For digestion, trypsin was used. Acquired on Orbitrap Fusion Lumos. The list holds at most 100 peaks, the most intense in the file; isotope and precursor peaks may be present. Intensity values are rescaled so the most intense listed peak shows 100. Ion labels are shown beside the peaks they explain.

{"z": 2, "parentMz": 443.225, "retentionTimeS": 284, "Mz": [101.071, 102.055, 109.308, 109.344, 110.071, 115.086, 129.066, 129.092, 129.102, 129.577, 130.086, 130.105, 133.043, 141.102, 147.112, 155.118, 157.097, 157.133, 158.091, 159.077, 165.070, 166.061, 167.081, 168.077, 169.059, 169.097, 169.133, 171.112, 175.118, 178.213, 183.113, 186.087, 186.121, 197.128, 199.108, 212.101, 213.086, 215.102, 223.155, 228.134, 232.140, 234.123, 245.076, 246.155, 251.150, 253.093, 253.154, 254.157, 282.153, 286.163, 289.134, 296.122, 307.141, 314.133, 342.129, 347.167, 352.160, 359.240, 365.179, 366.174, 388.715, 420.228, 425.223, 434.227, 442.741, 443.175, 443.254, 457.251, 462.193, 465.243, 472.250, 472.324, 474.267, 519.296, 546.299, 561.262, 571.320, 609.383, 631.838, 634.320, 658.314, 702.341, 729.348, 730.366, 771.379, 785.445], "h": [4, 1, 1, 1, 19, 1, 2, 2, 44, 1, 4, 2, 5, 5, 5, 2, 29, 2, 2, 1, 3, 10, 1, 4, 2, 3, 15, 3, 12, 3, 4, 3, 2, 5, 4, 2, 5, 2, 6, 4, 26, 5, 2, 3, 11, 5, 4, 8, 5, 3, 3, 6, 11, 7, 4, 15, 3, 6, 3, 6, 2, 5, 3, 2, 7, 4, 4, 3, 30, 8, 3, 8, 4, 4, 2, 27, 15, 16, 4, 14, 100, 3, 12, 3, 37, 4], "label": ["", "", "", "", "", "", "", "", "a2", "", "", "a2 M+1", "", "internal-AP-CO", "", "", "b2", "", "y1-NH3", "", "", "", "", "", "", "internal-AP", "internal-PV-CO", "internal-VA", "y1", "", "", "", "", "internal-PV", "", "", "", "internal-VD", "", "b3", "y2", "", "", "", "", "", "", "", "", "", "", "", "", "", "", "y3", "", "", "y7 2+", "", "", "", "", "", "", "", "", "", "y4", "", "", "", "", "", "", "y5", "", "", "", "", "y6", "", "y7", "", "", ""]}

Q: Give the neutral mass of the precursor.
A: First m/z − 1.00728, then × 2: 884.435 Da.

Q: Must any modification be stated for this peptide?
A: Nope.

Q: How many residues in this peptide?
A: Its length is 9 residues.

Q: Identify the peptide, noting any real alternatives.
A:
1. GVAPVDDGR (0.99)

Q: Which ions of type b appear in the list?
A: b2 and b3.